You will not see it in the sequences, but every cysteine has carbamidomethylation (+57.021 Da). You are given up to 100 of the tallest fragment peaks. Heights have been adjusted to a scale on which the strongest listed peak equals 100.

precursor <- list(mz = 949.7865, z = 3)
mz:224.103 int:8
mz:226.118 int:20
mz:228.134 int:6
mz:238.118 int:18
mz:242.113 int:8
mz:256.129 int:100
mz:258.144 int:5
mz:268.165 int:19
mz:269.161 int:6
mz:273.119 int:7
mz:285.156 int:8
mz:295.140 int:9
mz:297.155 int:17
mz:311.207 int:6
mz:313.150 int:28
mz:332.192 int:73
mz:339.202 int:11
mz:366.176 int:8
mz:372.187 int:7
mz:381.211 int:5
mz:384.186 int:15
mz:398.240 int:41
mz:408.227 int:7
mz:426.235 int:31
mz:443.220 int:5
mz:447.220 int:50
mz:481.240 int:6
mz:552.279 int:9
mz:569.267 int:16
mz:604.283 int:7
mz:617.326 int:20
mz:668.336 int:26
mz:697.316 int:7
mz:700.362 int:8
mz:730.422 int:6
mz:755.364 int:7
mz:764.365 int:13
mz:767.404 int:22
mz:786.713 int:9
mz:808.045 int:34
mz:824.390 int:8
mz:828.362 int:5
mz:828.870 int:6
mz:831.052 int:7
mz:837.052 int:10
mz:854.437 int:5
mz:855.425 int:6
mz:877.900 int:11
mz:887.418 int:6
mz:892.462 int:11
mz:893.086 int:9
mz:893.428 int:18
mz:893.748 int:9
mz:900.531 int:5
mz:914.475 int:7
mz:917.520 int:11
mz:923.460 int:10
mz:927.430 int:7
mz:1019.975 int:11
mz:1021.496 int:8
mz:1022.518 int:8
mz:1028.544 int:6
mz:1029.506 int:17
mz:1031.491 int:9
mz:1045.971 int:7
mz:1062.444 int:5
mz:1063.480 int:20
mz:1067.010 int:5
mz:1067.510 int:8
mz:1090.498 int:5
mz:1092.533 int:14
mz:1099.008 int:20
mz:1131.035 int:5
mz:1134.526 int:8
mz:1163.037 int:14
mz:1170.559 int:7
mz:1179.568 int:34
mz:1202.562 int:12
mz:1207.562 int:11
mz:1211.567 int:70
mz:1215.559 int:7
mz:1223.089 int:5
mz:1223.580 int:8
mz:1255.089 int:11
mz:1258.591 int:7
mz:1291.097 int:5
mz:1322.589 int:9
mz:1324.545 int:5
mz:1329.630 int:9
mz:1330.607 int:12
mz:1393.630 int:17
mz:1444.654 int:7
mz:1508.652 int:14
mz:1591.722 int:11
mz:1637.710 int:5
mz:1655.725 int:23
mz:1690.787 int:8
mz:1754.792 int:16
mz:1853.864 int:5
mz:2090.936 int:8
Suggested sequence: GLPASPGAASGQVVFDADDAEKM[+15.9949]GLDGQK
How sure: almost certain
Modified residues: oxidation on M23
Formula: C120H191N33O45S
Share of listed intensity explained: 76%
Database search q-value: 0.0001
Neutral mass: 2846.338 Da
Order not fixed by the main ion series: G1-L2, G11-Q12, G24-L25, G27-K29
Fragment matches: 224.103 int(SPG-H2O), 226.118 int(PGA), 228.134 int(QV), 238.118 int(PAS-H2O), 242.113 int(SPG), 256.129 int(PAS), 258.144 y2-NH3, 268.165 b3, 273.119 int(SGQ), 285.156 int(GQV), 297.155 int(PGAA), 311.207 a4, 313.150 int(ASPG), 332.192 y3, 339.202 b4, 372.187 int(SGQV), 384.186 int(PGAAS), 398.240 a5, 408.227 b5-H2O, 426.235 b5, 447.220 y4, 481.240 int(PASPGA), 604.283 y11++, 617.326 y6, 697.316 y13++, 700.362 y7-CH4SO, 764.365 y7, 828.362 y15++, 828.870 y15++ 13C, 877.900 y16++, 892.462 y8, 893.086 y27+++, 893.428 y27+++ 13C, 927.430 y17++, 1019.975 y19++, 1021.496 y9, 1028.544 y10-CH4SO, 1031.491 y20-CH4SO++, 1063.480 y20++, 1067.010 y21-CH4SO++, 1067.510 y21-CH4SO++ 13C, 1090.498 y21-NH3++, 1092.533 y10, 1099.008 y21++, 1131.035 y23-CH4SO++, 1134.526 y22++, 1163.037 y23++, 1179.568 y24-CH4SO++, 1202.562 y24-H2O++, 1207.562 y11, 1211.567 y24++, 1255.089 y25++, 1258.591 b26++, 1322.589 y12, 1329.630 y13-CH4SO, 1330.607 y27-NH3++, 1393.630 y13, 1444.654 y14-CH4SO, 1508.652 y14, 1591.722 y15-CH4SO, 1637.710 y15-H2O, 1655.725 y15, 1690.787 y16-CH4SO, 1754.792 y16, 1853.864 y17

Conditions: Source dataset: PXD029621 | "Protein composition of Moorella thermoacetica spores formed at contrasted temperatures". The biological source of the sample is Moorella thermoacetica ATCC 39073. Sample conditions: strain: ATCC 39073; material: spores; treatment: sporulation at 55 °C; medium: meat liver agar; extract: total spore protein extract. The proteins were cleaved with trypsin. Run on Exactive Plus, fragmented with HCD.